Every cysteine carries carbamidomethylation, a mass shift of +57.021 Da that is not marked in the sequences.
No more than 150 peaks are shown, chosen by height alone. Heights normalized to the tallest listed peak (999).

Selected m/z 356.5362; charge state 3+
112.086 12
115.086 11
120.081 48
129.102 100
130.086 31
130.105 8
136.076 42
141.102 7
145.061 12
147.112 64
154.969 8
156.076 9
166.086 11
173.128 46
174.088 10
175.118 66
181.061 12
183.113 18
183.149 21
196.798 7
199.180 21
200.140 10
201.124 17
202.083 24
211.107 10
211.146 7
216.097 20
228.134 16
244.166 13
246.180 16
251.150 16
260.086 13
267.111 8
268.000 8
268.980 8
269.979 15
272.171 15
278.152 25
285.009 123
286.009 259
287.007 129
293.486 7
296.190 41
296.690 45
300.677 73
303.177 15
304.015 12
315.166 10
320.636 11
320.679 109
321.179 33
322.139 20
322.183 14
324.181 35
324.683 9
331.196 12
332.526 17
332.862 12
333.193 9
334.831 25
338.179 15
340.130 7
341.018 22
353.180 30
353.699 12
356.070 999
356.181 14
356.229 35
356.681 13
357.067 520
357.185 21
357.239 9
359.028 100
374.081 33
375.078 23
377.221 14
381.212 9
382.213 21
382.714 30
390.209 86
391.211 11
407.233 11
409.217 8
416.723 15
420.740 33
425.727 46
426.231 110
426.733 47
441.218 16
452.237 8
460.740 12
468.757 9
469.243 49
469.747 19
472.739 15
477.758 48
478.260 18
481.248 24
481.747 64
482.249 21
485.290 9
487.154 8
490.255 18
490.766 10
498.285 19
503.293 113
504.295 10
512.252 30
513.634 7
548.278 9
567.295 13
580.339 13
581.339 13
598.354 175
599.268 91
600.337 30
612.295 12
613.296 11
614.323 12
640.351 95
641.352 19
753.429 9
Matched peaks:
175.118 y1
303.177 y2
390.209 y3
503.293 y4
640.351 y5
320.679 y5²⁺
753.429 y6
377.221 y6²⁺
420.740 y7²⁺
477.758 y8²⁺
228.134 b2
315.166 b3
468.757 y8-H2O²⁺
469.243 y8-NH3²⁺
211.107 b2-NH3
548.278 b5-NH3
200.140 a2
338.179 internal SIH
112.086 imm. R-NH3
321.179 y5²⁺ isotope
391.211 y3 isotope
469.747 y8-NH3²⁺ isotope
478.260 y8²⁺ isotope
504.295 y4 isotope
641.352 y5 isotope
Top hit: LNSIHISQR [near certain, 99%]
Chemical formula: C45H78N16O14
Theoretical neutral mass: 1066.5883 Da
Precursor error: -1.5 ppm
Share of listed intensity explained: 16%
Backbone bonds with an ion: 8 of 8
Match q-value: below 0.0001
Protein's organism: Cricetulus griseus
Observed mass: 1066.587 Da

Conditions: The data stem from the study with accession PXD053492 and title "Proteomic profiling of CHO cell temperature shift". Biological source: Cricetulus griseus. Digestion of the proteins employed trypsin. The mass spectrometer used was Orbitrap Eclipse, with HCD as the fragmentation method.